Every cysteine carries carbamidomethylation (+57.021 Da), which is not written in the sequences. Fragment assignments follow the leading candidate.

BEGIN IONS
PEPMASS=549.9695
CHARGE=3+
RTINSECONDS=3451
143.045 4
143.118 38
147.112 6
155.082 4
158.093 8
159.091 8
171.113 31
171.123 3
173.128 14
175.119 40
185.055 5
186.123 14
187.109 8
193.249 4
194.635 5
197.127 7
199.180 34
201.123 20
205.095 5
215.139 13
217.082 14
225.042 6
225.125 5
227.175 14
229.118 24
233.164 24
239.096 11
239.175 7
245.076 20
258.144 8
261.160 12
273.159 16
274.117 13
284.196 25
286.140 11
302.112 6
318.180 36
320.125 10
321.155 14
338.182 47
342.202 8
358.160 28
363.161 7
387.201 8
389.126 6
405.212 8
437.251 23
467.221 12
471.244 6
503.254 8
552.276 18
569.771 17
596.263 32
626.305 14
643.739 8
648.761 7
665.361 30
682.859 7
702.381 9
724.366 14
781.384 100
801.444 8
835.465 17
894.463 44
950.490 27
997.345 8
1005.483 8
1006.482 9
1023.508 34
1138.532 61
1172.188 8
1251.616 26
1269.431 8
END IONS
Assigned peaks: 175.119 (y1) | 338.182 (y2) | 467.221 (y3) | 596.263 (y4) | 724.366 (y5) | 781.384 (y6) | 894.463 (y7) | 1023.508 (y8) | 1138.532 (y9) | 569.771 (y9^2) | 1251.616 (y10) | 626.305 (y10^2) | 682.859 (y11^2) | 171.113 (b2) | 284.196 (b3) | 158.093 (y1-NH3) | 321.155 (y2-NH3) | 1005.483 (y8-H2O) | 1006.482 (y8-NH3) | 503.254 (y8-H2O^2) | 143.118 (a2) | 186.123 (int. GK) | 199.180 (int. IL-CO) | 201.123 (int. LD-CO) | 217.082 (int. DE-CO) | 227.175 (int. IL) | 229.118 (int. LD) | 245.076 (int. DE) | 258.144 (int. KE) | 342.202 (int. LLD) | 358.160 (int. LDE) | 471.244 (int. LLDE)
Best candidate: LGILLDELGKEEYR [confident, 99%]
Molecular formula: C74H122N18O24
Theoretical neutral mass: 1646.8879 Da
Share of listed intensity explained: 64%
Cleavages seen: 12 of 13
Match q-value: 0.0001
Protein match: 5'-3' exoribonuclease (MMYC01_201463, A0A175WCE2)
Species: Madurella mycetomatis
Order taken from the database: L1-G2

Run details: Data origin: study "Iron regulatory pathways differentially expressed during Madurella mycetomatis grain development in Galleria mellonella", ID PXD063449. The sample analysed here came from Madurella mycetomatis. Sample conditions: strain: MM55; material: mycelia; treatment: iron limitation; time: 7 days; medium: iron-deplete yeast nitrogen base with glucose and glutamine, pH 6.5; extract: SDS lysate, FASP tryptic digest. enzyme=trypsin. Which instrument and fragmentation? Q Exactive and HCD.